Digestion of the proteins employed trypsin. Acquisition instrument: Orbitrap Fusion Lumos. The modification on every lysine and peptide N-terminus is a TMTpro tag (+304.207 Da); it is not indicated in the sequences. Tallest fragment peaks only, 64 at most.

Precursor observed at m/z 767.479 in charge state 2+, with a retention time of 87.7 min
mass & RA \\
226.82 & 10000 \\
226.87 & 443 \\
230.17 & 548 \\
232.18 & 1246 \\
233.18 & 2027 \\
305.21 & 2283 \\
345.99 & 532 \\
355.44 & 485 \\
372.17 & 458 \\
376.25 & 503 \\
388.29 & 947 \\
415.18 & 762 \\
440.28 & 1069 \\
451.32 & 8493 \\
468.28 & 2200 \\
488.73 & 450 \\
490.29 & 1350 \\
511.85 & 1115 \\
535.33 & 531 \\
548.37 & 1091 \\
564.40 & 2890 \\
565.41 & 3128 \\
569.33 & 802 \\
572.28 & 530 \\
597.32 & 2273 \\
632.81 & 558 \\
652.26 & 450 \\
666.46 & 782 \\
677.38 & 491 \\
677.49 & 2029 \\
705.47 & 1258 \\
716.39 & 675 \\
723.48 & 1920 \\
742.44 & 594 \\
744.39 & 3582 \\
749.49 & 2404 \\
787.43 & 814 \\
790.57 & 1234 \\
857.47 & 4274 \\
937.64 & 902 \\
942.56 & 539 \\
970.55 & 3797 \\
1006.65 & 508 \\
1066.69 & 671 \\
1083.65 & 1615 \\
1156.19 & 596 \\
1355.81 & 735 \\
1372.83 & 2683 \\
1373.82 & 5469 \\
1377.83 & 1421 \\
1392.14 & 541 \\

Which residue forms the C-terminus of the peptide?
Lysine, written K.

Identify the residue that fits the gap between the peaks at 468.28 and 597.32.
The separation is 129.04, consistent with glutamate (E) at residue mass 129.04.

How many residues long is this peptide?
A total of 7 residues.

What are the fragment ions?
305.21  cleaved tag
440.28  a1
451.32  y1
468.28  b1
564.40  y2
569.33  a2
597.32  b2
677.49  y3
716.39  a3
744.39  b3
790.57  y4
857.47  b4
937.64  y5
942.56  a5
970.55  b5
1066.69  y6
1083.65  b6

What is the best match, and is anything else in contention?
YEFLLLK [99%]

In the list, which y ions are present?
y1, y2, y3, y4, y5 and y6.

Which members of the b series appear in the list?
b1, b2, b3, b4, b5 and b6.

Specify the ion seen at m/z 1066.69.
That's y6 at m/z 1066.69, in other words the last 6 residues (EFLLLK), charge 1+.

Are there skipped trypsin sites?
Zero.